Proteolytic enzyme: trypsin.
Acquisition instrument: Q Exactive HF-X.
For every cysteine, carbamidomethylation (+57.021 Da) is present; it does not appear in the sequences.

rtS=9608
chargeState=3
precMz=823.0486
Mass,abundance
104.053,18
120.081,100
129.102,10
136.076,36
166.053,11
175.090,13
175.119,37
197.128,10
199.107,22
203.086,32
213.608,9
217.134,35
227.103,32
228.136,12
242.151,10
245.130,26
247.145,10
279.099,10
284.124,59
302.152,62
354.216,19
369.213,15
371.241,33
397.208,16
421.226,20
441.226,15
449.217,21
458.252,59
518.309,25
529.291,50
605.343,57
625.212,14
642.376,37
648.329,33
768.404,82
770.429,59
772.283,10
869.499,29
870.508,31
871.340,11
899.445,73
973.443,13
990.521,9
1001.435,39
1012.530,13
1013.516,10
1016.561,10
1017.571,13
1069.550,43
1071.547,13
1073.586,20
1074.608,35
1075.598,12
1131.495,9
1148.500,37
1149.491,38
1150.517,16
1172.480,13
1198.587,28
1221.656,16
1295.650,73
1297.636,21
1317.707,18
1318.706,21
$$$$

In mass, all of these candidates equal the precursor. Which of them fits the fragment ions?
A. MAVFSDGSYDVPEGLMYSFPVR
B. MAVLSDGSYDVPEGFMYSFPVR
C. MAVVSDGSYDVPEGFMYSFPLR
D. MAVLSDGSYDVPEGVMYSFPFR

Choose A, MAVFSDGSYDVPEGLMYSFPVR. The matched b and y ions number 15 for A, 8 for B, 3 for C and 3 for D.

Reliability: 99%
Explained peaks:
m/z 175.12: y1 +R
m/z 371.24: y3 +PV
m/z 518.31: y4 +F
m/z 605.34: y5 +S
m/z 768.40: y6 +Y
m/z 899.45: y7 +M
m/z 1012.53: y8 +L
m/z 1069.55: y9 +G
m/z 1198.59: y10 +E
m/z 1295.65: y11 +P
m/z 648.33: y11²⁺
m/z 203.09: b2 +MA
m/z 302.15: b3 +V
m/z 449.22: b4 +F
m/z 1172.48: b11
m/z 354.22: y3-NH3
m/z 441.23: y7-H2O²⁺
m/z 175.09: a2
m/z 421.23: a4
m/z 197.13: internal VP
m/z 199.11: internal PE-CO
m/z 227.10: internal PE
m/z 245.13: internal LM
m/z 247.15: internal VF
m/z 279.10: internal YD
m/z 284.12: internal PEG
m/z 397.21: internal PEGL
m/z 104.05: immonium M
m/z 120.08: immonium F
m/z 136.08: immonium Y